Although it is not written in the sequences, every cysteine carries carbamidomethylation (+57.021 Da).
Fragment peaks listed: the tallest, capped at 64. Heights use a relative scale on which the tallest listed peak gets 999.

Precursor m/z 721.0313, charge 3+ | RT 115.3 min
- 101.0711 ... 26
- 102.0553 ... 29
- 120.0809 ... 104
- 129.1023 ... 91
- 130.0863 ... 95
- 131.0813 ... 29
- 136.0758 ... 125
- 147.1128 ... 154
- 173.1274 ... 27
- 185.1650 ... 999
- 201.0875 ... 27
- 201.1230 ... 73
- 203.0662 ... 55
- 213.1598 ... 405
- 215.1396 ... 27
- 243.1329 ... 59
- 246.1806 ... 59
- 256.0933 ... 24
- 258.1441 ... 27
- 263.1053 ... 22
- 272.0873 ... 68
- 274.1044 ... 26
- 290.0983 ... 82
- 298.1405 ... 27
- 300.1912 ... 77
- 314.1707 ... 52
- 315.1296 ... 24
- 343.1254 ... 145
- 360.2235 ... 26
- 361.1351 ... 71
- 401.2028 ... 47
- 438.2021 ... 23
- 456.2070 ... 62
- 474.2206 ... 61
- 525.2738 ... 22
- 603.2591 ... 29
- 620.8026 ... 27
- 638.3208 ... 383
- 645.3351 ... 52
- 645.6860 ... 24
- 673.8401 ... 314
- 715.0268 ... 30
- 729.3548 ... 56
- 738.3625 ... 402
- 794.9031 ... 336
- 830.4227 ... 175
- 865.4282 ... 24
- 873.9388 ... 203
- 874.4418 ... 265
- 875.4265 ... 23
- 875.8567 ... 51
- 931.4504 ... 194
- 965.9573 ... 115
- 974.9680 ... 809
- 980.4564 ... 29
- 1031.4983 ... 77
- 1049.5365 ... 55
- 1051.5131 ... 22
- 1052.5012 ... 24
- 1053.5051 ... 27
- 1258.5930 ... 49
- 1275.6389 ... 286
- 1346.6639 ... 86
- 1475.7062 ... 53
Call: VLSDSALEAPEATERMTNVK - very high
Modifications: none | Molecular formula: C90H153N25O34S | Monoisotopic mass: 2160.0732 Da | Stretches of unproven order: V1-L2, P10-E11, A12-T17
Interpreted peaks: 147.1128 = y1, 246.1806 = y2, 360.2235 = y3, 1049.5365 = y9, 525.2738 = y9^2+, 1275.6389 = y11, 638.3208 = y11^2+, 1346.6639 = y12, 673.8401 = y12^2+, 1475.7062 = y13, 738.3625 = y13^2+, 794.9031 = y14^2+, 830.4227 = y15^2+, 873.9388 = y16^2+, 931.4504 = y17^2+, 974.9680 = y18^2+, 213.1598 = b2, 300.1912 = b3, 129.1023 = y1-H2O, 130.0863 = y1-NH3, 729.3548 = y13-H2O^2+, 865.4282 = y16-NH3^2+, 965.9573 = y18-H2O^2+, 185.1650 = a2, 715.0268 = precursor-H2O^3+, 173.1274 = internal-LS-CO, 201.0875 = internal-EA, 201.1230 = internal-LS, 203.0662 = internal-SD, 215.1396 = internal-LE-CO, 243.1329 = internal-LE, 256.0933 = internal-DSA-H2O, 272.0873 = internal-SDS-H2O, 274.1044 = internal-DSA, 290.0983 = internal-SDS, 298.1405 = internal-EAP, 314.1707 = internal-ALE, 361.1351 = internal-SDSA, 401.2028 = internal-SALE, 102.0553 = imm(E), 874.4418 = y16^2+ iso1

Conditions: Organism: Homo sapiens. Peptides were generated by digestion with trypsin. The technique used to fragment the peptides was HCD.